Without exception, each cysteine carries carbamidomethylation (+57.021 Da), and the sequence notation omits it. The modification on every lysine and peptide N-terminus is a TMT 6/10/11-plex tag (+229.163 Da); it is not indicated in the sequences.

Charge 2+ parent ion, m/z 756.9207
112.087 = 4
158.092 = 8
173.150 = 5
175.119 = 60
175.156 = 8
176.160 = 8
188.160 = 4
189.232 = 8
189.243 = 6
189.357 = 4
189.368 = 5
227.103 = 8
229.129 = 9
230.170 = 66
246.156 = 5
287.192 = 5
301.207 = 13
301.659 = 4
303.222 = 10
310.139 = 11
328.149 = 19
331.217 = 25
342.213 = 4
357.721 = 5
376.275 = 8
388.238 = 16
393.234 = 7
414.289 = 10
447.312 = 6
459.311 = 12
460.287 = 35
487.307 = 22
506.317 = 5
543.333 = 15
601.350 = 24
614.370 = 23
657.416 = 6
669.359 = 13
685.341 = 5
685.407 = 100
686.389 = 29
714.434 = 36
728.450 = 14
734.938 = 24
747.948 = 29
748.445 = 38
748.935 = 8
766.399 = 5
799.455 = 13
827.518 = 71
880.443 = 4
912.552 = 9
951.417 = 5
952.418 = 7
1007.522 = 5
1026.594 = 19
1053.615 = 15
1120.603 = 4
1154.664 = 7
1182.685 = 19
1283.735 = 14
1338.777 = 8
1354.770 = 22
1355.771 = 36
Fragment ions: 230.170 whole tag | 376.275 y1 | 393.234 b1 | 447.312 y2 | 506.317 b2 | 766.399 b4 | 880.443 b5 | 1007.522 y6 | 1120.603 y7
Suggested sequence: YLMENWAK (more likely than not, 80%)

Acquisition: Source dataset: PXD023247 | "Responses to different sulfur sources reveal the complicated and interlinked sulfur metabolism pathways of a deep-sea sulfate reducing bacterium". Species sampled: Oceanidesulfovibrio marinus. Conditions of this sample: run type: fraction series; strain: CS1; material: cells. Proteins were proteolysed with trypsin. The mass spectrometer used was Q Exactive Plus, with HCD as the fragmentation method.